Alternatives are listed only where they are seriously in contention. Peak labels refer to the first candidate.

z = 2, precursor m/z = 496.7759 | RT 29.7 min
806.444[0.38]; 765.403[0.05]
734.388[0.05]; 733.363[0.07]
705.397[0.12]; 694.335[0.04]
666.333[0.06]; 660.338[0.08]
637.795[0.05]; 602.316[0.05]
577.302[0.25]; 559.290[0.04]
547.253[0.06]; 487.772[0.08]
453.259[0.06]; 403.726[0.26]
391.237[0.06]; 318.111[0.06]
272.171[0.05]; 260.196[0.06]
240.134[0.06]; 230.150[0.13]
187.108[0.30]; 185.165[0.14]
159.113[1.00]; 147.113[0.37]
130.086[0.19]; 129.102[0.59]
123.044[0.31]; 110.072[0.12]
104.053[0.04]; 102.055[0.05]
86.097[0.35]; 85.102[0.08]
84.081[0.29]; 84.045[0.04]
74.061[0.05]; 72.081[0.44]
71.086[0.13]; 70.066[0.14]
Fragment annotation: 147.113 (y1+), 260.196 (y2+), 391.237 (y3+), 577.302 (y5+), 705.397 (y6+), 806.444 (y7+), 403.726 (y7++), 453.259 (y8++), 187.108 (b2+), 602.316 (b6+), 129.102 (y1-H2O+), 130.086 (y1-NH3+), 559.290 (y5-H2O+), 159.113 (a2+), 487.772 (precursor-H2O++), 230.150 (int. TK), 318.111 (int. GEM), 72.081 (immonium V), 74.061 (immonium T), 84.045 (immonium E-H2O), 84.081 (immonium K-NH3), 86.097 (immonium L/I), 102.055 (immonium E), 104.053 (immonium M)
Possible identities: {"SVTKGEMLK": "secure"}
Bond coverage: 7 of 8 | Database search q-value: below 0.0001 | Neutral mass: 991.537 Da | Order taken from the database: G5-E6

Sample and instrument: Species in the dataset: Homo sapiens and Mus musculus. Proteolysis was carried out with trypsin. Data were collected on Q Exactive.